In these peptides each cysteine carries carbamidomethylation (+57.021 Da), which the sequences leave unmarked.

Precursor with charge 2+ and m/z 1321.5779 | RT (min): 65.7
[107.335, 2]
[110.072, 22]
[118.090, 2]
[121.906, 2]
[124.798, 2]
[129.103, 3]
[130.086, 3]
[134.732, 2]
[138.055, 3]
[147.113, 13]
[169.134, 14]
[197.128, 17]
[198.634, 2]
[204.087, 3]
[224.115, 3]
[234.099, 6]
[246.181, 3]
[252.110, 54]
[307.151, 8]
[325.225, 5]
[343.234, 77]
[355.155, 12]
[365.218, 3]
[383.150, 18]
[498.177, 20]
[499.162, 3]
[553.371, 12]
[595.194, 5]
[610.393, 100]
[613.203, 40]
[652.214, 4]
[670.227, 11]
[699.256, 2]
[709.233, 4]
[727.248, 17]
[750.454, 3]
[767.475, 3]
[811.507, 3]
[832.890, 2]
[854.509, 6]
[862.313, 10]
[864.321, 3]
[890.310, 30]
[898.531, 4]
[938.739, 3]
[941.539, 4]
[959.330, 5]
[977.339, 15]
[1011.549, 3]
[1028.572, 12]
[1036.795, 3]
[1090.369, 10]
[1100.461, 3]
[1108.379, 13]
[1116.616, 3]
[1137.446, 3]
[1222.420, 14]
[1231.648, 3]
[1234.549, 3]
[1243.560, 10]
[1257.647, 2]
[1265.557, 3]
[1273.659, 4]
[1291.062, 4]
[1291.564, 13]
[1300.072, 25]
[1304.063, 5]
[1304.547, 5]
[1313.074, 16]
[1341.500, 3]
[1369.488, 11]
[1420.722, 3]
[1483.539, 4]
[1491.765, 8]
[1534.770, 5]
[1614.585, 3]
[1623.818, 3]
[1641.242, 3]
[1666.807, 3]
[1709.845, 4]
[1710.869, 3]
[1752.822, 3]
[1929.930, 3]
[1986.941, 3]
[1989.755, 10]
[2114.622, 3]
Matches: {"GGHMDDGGYSMNFNMSSSR[Deamidated]GPLPVK": "99%"}
Modifications: citrullination on R19
Formula: C110H168N32O38S3
Backbone bonds with an ion: 21 of 24
Measured neutral mass: 2641.141 Da
Residues whose order the peaks leave open: G1-H3, P21-L22
Peak identities: 110.072 is imm H, 129.103 is y1-18, 130.086 is y1-17, 147.113 is y1, 169.134 is int PV-28, 197.128 is int PV, 224.115 is a3, 234.099 is b3-18, 246.181 is y2, 252.110 is b3, 325.225 is y3-18, 343.234 is y3, 355.155 is a4, 365.218 is int GPLP, 383.150 is b4, 498.177 is b5, 499.162 is int HMDD, 553.371 is y5, 595.194 is b6-18, 610.393 is y6, 613.203 is b6, 652.214 is b7-18, 670.227 is b7, 699.256 is a8, 709.233 is b8-18, 727.248 is b8, 750.454 is y7-17, 767.475 is y7, 854.509 is y8, 862.313 is a9, 890.310 is b9, 941.539 is y9, 959.330 is b10-18, 977.339 is b10, 1011.549 is y10-17, 1028.572 is y10, 1090.369 is b11-18, 1108.379 is b11, 1222.420 is b12, 1273.659 is y12, 1313.074 is precursor-17(2+), 1341.500 is a13, 1369.488 is b13, 1420.722 is y13, 1483.539 is b14, 1534.770 is y14, 1614.585 is b15, 1752.822 is y16

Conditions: This one is from Homo sapiens. The sample: material: kidney tissue; method: LC-MS/MS, Q Exactive HF. Digestion enzyme: trypsin. For these spectra the fragmentation method was HCD.